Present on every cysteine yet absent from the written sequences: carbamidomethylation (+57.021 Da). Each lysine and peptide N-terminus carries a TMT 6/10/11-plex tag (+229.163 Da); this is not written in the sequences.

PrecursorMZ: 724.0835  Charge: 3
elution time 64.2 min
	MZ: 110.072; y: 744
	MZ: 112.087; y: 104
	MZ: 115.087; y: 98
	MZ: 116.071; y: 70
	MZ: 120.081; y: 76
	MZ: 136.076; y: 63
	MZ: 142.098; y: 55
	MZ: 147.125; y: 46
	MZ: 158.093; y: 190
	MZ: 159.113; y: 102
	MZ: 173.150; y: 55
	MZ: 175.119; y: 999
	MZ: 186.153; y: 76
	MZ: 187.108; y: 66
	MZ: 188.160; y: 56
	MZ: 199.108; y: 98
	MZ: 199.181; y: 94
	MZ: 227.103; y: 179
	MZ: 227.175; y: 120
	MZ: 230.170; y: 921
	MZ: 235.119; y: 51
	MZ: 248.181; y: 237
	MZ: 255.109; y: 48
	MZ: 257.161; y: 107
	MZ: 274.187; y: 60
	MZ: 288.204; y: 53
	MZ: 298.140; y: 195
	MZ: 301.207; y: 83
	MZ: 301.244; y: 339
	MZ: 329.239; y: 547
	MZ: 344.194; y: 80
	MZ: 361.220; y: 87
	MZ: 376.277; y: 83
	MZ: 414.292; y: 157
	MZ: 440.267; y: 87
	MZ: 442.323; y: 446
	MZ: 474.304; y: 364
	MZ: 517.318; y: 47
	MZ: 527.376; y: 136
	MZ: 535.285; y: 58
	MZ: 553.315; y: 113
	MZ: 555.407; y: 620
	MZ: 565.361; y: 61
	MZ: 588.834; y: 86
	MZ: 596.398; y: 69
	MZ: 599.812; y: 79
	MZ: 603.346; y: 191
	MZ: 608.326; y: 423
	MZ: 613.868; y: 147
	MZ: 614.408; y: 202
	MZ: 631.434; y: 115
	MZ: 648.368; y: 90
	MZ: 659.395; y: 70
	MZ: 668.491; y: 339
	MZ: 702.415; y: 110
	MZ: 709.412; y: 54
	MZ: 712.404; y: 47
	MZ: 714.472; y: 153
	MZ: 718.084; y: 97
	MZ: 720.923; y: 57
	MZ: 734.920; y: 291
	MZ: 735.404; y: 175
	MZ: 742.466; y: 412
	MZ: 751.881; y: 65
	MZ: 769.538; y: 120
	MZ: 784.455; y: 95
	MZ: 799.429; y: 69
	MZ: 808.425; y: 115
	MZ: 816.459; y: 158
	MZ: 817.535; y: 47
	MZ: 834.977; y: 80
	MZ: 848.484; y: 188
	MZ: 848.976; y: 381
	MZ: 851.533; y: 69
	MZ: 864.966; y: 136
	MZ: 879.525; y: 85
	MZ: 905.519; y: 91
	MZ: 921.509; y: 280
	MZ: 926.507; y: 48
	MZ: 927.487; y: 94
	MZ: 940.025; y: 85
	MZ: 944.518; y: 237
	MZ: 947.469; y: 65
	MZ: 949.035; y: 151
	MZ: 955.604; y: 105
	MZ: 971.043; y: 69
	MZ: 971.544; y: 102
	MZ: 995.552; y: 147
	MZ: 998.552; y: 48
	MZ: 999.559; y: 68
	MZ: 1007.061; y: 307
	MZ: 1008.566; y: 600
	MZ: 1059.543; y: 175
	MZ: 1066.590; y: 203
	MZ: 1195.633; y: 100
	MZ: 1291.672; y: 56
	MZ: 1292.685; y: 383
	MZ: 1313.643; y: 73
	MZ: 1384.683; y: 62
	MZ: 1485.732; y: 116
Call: VLLITADRDQNVELSVR (confident)
Modified residues: only the fixed ones
Monoisotopic mass: 2169.2320 Da
Explained intensity: 57%
Observed mass: 2169.229 Da
Marked peaks: 112.087 = Imm-R-17; 158.093 = y1-17; 159.113 = int SV-28; 175.119 = y1; 187.108 = int SV; 199.181 = int LL-28; 227.175 = int LL; 230.170 = tag ion; 257.161 = y2-17; 274.187 = y2; 301.244 = a1; 329.239 = b1; 344.194 = y3-17; 361.220 = y3; 442.323 = b2; 474.304 = y4; 555.407 = b3; 599.812 = y10-17^2; 603.346 = y5; 608.326 = y10^2; 613.868 = b9^2; 668.491 = b4; 702.415 = y6; 718.084 = precursor-18^3; 734.920 = b11^2; 751.881 = y13^2; 769.538 = b5; 784.455 = b12^2; 799.429 = y7-17; 808.425 = y14^2; 816.459 = y7; 848.976 = b13^2; 864.966 = y15^2; 905.519 = b14^2; 921.509 = y16^2; 926.507 = y8-18; 927.487 = y8-17; 940.025 = b15-18^2; 944.518 = y8; 949.035 = b15^2; 955.604 = b7; 1059.543 = y9; 1313.643 = y11-17; 1384.683 = y12-17; 1485.732 = y13-17

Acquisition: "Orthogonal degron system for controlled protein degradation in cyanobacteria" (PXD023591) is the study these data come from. Species of origin: Synechococcus elongatus PCC 7942 = FACHB-805. Experimental condition: strain: PCC 7942; method: TMT labelling, nanoLC-MS/MS Q Exactive HF-X, HCD DDA; mixed conditions: uninduced, 2 h induced, 4 h induced degron system (3 replicates each). Protease: trypsin.